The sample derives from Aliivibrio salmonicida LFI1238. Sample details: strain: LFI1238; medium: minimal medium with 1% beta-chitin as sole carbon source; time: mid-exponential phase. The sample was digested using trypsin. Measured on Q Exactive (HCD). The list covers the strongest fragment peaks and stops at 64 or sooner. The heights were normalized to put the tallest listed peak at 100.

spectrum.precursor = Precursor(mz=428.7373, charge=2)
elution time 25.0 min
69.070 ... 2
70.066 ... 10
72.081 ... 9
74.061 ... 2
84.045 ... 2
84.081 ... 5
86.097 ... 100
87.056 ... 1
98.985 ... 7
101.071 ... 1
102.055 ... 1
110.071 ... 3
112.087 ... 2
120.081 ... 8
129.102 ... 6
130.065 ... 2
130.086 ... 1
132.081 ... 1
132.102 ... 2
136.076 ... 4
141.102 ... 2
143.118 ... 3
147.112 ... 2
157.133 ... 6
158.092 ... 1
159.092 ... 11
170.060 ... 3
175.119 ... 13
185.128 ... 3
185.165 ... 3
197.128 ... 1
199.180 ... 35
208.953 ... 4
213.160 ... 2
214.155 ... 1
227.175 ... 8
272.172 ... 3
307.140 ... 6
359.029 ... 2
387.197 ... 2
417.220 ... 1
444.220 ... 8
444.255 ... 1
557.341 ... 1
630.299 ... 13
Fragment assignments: 70.07 is imm(P); 86.10 is imm(L/I); 112.09 is imm(R-NH3); 158.09 is y1-NH3; 159.09 is imm(W); 175.12 is y1; 199.18 is a2; 227.18 is b2; 307.14 is y5-NH3++; 387.20 is y3; 444.22 is y4; 630.30 is y5
Best hit: IIWGPDR (0.98)
Elemental formula: C40H61N11O10
Calculated mass: 855.4603 Da
Mass error: -0.3 ppm
Protein's organism: Aliivibrio salmonicida
Order not fixed by the main ion series: P5-D6